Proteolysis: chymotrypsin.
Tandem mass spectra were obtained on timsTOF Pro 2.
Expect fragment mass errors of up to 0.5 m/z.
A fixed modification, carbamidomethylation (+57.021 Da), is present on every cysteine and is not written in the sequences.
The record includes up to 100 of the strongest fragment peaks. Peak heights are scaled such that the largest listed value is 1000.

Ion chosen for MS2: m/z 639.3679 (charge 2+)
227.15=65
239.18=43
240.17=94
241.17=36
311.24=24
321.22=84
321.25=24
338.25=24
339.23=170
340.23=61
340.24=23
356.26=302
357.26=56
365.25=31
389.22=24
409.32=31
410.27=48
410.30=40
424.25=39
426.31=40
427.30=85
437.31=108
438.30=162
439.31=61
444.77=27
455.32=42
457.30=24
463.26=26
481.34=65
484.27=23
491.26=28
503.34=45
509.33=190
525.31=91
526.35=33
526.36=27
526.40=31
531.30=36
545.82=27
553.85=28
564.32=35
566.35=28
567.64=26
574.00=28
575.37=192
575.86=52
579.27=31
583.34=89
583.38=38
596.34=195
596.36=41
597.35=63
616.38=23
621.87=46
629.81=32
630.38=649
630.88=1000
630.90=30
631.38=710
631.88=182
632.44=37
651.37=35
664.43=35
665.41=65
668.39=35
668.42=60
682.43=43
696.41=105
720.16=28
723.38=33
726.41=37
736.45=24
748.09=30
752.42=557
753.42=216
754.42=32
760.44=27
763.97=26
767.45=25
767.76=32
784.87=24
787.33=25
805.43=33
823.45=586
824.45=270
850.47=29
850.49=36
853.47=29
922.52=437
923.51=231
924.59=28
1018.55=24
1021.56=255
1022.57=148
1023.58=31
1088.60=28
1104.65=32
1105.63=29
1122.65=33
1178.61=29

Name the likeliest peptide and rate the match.
QKVVAGVANALAH
Reliability: 99%

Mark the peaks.
227.15 y2 | 239.18 b2-18 | 240.17 b2-17 | 338.25 b3-18 | 339.23 b3-17 | 340.23 y3 | 356.26 b3 | 357.26 b3+i | 427.30 a4 | 437.31 b4-18 | 438.30 b4-17 | 439.31 b4-17+i | 455.32 b4 | 509.33 b5-17 | 525.31 y5 | 566.35 b6-17 | 575.37 y12^2 | 579.27 y6-17 | 583.34 b6 | 596.34 y6 | 630.38 prec-18^2 | 664.43 b7-18 | 665.41 b7-17 | 682.43 b7 | 736.45 b8-17 | 752.42 y8 | 823.45 y9 | 824.45 y9+i | 850.49 b9-17 | 922.52 y10 | 923.51 y10+i | 1021.56 y11 | 1022.57 y11+i | 1104.65 b12-18 | 1122.65 b12

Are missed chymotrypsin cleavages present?
1: after L11.

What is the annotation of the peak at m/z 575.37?
The ion at m/z 575.37 is y12^2, corresponding to the last 12 residues (KVVAGVANALAH), charge 2+.

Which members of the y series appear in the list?
y2, y3, y5, y6, y8, y9, y10, y11 and y12.